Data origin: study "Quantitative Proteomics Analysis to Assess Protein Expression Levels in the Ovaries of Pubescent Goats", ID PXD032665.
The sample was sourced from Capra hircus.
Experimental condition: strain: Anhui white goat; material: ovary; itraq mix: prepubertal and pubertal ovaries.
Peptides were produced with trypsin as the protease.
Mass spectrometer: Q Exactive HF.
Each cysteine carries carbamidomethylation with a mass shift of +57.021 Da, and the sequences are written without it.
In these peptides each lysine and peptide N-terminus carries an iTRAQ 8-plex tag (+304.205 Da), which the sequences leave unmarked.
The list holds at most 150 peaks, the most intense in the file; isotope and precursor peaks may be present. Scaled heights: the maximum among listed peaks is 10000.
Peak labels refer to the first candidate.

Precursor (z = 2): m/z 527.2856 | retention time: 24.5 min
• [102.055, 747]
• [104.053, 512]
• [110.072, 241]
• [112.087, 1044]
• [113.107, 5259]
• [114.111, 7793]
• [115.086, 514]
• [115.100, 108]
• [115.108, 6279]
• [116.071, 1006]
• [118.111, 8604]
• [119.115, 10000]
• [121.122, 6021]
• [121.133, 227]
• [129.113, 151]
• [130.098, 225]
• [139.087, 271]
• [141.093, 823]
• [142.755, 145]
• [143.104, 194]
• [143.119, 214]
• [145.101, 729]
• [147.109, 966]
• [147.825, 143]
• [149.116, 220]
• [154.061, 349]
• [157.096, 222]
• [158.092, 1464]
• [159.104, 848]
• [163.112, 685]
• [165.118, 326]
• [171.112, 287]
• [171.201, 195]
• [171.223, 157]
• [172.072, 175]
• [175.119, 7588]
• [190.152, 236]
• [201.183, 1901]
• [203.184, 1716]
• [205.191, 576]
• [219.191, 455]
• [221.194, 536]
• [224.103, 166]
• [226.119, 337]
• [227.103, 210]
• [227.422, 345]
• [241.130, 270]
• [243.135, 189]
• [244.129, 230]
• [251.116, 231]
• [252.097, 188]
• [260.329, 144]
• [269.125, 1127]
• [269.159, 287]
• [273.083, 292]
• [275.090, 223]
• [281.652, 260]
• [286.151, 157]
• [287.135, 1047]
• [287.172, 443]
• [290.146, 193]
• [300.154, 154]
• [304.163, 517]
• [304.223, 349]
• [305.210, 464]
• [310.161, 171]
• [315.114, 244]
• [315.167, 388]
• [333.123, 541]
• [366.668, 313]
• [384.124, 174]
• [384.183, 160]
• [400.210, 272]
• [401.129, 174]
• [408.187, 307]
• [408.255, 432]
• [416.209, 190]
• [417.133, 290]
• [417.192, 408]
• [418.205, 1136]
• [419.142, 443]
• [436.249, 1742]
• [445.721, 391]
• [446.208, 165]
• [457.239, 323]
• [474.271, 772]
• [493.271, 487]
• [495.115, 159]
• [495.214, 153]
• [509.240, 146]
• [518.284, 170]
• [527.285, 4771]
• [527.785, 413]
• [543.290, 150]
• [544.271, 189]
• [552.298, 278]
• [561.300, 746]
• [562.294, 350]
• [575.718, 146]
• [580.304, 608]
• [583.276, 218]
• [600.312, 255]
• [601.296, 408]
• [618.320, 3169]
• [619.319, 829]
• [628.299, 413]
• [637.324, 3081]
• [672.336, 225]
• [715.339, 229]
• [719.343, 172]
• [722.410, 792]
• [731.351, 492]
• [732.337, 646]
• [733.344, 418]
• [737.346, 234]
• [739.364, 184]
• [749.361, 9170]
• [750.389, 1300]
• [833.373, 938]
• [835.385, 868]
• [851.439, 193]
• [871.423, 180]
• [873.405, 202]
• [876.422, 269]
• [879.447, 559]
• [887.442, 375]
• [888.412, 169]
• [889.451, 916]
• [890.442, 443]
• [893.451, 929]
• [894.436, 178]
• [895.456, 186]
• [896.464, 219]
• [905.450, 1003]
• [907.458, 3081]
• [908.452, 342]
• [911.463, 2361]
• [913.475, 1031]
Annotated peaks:
* 102.055 = E immonium
* 104.053 = M immonium
* 112.087 = R-NH3 immonium
* 113.107 = reporter
* 114.111 = reporter
* 115.108 = reporter
* 118.111 = reporter
* 119.115 = reporter
* 121.122 = reporter
* 129.113 = R immonium
* 158.092 = y1-NH3
* 175.119 = y1
* 286.151 = y2-H2O
* 287.135 = y2-NH3
* 300.154 = int(GIE)
* 304.163 = y2
* 305.210 = whole tag
* 315.167 = int(GSGI)
* 400.210 = y3-NH3
* 408.255 = a1
* 436.249 = b1
* 457.239 = y4-NH3
* 474.271 = y4
* 493.271 = b2
* 518.284 = parent-H2O^2
* 527.285 = parent^2
* 527.785 = parent^2 M+1
* 543.290 = y5-H2O
* 544.271 = y5-NH3
* 561.300 = y5
* 562.294 = b3-H2O
* 580.304 = b3
* 600.312 = y6-H2O
* 601.296 = y6-NH3
* 618.320 = y6
* 619.319 = y6 M+1
* 637.324 = b4
* 879.447 = b6
ID: MGSGIER, 0.99
Formula: C36[13C]7H76N13[15N]O14S
Calculated mass: 1052.5591 Da
Mass error: -2.4 ppm
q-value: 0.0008
Neutral mass: 1052.557 Da